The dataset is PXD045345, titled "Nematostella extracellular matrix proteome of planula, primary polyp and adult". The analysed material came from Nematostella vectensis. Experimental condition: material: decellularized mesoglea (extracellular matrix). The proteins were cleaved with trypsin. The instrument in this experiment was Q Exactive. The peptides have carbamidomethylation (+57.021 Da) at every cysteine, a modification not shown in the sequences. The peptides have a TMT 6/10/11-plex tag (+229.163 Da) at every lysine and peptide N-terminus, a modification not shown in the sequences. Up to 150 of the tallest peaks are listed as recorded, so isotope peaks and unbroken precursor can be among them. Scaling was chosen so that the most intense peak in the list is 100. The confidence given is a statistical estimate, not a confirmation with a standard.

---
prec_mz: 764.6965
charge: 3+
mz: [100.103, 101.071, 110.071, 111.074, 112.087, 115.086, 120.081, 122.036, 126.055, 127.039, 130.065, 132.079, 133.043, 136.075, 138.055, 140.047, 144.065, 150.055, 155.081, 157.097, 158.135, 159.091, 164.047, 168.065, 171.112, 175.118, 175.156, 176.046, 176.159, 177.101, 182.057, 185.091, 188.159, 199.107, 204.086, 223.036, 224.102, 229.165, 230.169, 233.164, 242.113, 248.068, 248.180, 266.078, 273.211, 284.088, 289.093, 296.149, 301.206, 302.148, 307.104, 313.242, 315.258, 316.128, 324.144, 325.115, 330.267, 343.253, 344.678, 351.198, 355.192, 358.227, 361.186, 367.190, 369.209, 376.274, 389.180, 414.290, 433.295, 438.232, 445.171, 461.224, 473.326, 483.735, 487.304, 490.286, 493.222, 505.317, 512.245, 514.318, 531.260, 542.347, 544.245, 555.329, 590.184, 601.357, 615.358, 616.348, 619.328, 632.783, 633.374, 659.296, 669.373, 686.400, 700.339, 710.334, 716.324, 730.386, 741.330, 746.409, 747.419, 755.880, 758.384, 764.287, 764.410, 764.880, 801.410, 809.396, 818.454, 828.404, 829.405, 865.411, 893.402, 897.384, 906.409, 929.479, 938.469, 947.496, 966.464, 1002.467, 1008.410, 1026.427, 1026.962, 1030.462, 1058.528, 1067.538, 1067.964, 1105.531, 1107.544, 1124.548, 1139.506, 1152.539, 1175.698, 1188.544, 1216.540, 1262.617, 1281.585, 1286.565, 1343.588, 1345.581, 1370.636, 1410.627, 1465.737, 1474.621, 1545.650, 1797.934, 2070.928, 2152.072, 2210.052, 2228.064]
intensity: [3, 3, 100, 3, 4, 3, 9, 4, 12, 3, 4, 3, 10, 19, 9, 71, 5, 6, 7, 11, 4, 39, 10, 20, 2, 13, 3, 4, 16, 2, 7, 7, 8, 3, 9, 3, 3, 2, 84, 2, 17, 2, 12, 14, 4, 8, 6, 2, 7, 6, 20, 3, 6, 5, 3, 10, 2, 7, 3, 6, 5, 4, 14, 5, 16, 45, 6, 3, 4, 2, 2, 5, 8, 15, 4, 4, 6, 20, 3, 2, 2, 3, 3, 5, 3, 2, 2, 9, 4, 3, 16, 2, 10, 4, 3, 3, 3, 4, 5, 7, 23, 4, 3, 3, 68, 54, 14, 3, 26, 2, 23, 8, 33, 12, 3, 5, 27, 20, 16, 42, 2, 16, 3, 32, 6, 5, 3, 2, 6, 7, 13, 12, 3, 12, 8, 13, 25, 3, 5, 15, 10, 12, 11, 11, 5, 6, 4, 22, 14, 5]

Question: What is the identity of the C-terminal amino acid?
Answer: Residue: lysine (K).

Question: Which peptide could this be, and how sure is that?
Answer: LM(ox)ENCHWEEANQEK (very high, 99%)

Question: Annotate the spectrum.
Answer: 101.07 immonium Q; 110.07 immonium H; 111.07 immonium H iso1; 133.04 immonium C(cam); 159.09 immonium W; 230.17 cleaved tag; 315.26 a_1; 343.25 b_1; 376.27 y_1; 445.17 int WEE; 487.30 y_2-18; 490.29 b_2; 505.32 y_2; 555.33 b_3-64; 615.36 y_3-18; 616.35 y_3-17; 619.33 b_3; 633.37 y_3; 669.37 b_4-64; 700.34 y_9(2+); 730.39 y_4-17; 747.42 y_4; 818.45 y_5; 829.41 b_5-64; 865.41 a_5; 893.40 b_5; 929.48 y_6-18; 947.50 y_6; 966.46 b_6-64; 1002.47 a_6; 1030.46 b_6; 1058.53 y_7-18; 1152.54 b_7-64; 1188.54 a_7; 1216.54 b_7; 1262.62 y_8; 1281.59 b_8-64; 1345.58 b_8; 1410.63 b_9-64; 1474.62 b_9; 1545.65 b_10